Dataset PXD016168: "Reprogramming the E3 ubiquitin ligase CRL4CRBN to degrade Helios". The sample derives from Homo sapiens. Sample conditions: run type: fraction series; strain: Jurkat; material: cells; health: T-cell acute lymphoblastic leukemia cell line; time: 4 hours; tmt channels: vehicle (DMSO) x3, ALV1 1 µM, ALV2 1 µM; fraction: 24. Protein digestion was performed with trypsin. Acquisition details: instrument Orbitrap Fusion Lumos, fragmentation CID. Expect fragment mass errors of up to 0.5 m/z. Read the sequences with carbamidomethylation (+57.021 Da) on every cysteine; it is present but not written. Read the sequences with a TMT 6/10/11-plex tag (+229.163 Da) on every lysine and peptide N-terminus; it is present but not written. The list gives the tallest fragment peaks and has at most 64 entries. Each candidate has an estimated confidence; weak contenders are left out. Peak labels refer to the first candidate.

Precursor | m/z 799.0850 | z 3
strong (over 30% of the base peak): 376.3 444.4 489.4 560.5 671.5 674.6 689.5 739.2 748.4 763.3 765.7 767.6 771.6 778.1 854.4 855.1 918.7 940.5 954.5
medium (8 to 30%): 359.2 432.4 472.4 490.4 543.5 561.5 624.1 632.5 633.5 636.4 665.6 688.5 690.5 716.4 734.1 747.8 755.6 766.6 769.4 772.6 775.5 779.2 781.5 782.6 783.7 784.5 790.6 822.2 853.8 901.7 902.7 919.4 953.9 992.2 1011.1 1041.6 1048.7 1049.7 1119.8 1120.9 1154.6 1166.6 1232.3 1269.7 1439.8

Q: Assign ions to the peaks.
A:
  376.3 y(1) +K
  489.4 y(2) +L
  560.5 y(3) +A
  689.5 y(4) +E
  901.7 y(6) +VI
  1048.7 y(7) +F
  767.6 y(11)^2
  636.4 y(14)^3 +EEN
  748.4 b(4)
  624.1 b(8)^2
  674.6 b(9)^2 +T
  747.8 b(10)^2 +F
  918.7 b(13)^2 +VIE
  543.5 y(3)-NH3
  671.5 y(4)-H2O
  665.6 b(9)-H2O^2
  472.4 b(2)-H2O or y(2)-NH3
  953.9 y(14)^2 or b(14)^2
  561.5 y(3) M+1
  690.5 y(4) M+1
  902.7 y(6) M+1

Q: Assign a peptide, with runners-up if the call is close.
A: M[+15.9949]IEENSHCTFVIEALK
Certainty: 99%

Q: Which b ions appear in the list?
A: b4, b8, b9, b10 and b13.

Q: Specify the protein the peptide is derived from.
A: DNA-directed RNA polymerase I subunit RPA49 (POLR1E, Q9GZS1), residues 246 to 261.